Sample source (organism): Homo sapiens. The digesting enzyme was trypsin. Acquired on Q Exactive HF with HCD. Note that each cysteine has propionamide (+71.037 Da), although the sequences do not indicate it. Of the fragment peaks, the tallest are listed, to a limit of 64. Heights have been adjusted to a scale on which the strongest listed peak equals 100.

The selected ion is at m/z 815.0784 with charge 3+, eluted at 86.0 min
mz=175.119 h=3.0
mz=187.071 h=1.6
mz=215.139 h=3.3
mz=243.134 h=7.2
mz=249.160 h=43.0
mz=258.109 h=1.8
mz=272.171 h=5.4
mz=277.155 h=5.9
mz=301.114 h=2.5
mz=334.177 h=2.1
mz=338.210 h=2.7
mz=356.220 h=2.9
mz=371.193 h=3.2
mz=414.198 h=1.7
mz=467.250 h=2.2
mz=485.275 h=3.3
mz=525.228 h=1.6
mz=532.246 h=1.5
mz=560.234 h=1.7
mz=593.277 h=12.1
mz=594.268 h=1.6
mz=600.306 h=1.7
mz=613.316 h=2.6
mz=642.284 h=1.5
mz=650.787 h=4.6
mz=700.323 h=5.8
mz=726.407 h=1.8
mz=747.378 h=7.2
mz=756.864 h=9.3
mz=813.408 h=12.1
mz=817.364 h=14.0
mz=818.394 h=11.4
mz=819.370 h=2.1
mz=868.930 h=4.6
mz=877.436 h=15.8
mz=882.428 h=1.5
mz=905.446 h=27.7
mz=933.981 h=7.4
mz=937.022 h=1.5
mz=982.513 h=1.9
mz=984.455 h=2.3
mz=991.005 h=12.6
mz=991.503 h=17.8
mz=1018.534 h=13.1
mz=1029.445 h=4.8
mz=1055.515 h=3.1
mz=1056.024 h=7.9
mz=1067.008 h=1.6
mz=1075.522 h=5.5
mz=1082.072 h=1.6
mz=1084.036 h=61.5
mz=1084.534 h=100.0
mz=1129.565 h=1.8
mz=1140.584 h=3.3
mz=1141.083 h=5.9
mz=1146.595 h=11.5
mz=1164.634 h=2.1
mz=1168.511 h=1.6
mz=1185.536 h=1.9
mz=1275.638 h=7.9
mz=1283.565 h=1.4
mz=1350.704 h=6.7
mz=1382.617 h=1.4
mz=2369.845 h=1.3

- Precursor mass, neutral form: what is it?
  Using (m/z − 1.00728) × 3, the mass is 2442.213 Da.

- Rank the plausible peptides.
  {"YIGENLQLLVDRPDGTYCFR": 0.99}

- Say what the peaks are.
  y18++ iso1 (1084.534), y18++ (1084.036), a2 (249.160), y16++ iso1 (991.503), y14++ (877.436), y6 (817.364), y16++ (991.005), y13++ (813.408), y9++ (593.277), b7 (818.394), y12++ (756.864), y15++ (933.981), b2 (277.155), y19++ iso1 (1141.083), y11++ (700.323), y18-NH3++ (1075.522), y8 (1029.445), y10++ (650.787), y14-NH3++ (868.930), y19++ (1140.584), y17++ (1055.515), y1 (175.119), internal GEN (301.114), b3 (334.177), y9 (1185.536), b5-NH3 (560.234), internal IGEN (414.198), y9-NH3 (1168.511), internal GE (187.071), y10-NH3++ (642.284), y10-NH3 (1283.565), y11-NH3 (1382.617)